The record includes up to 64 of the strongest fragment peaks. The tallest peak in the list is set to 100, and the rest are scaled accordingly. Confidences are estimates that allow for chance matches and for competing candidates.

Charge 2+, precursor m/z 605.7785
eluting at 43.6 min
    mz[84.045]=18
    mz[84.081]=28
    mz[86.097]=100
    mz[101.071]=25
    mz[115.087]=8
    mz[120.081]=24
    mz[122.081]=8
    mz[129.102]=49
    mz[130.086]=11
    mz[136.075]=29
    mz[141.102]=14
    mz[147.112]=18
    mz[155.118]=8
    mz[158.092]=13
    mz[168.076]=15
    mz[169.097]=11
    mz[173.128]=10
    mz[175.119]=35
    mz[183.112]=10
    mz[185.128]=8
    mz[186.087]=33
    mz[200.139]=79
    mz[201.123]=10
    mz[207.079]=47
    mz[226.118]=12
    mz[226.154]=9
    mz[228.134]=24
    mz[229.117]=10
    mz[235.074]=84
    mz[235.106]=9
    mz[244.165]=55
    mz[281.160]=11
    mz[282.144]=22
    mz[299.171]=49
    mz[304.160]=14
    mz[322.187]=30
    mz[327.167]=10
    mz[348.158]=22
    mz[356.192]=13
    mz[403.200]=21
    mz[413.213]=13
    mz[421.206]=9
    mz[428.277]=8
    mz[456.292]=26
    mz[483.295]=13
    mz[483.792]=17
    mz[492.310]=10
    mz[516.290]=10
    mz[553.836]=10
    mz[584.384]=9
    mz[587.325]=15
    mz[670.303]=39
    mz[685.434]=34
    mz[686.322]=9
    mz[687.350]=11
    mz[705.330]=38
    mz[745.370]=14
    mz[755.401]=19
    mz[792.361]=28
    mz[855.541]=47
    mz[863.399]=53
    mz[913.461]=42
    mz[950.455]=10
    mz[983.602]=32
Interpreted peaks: 175.119 -> y1, 322.187 -> y2, 705.330 -> y6, 792.361 -> y7, 863.399 -> y8, 235.074 -> b2, 348.158 -> b3, 158.092 -> y1-NH3, 207.079 -> a2, 86.097 -> immonium L/I, 120.081 -> immonium F
Best match: M(diox)AIASPGNDFR
How sure: moderate, 80%
Other possibilities: none
Measured neutral mass: 1209.542 Da

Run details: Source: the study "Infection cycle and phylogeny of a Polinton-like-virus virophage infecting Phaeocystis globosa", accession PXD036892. Conditions of this sample: method: Q Exactive HF. Proteins were proteolysed with trypsin. Ion dissociation was performed by HCD.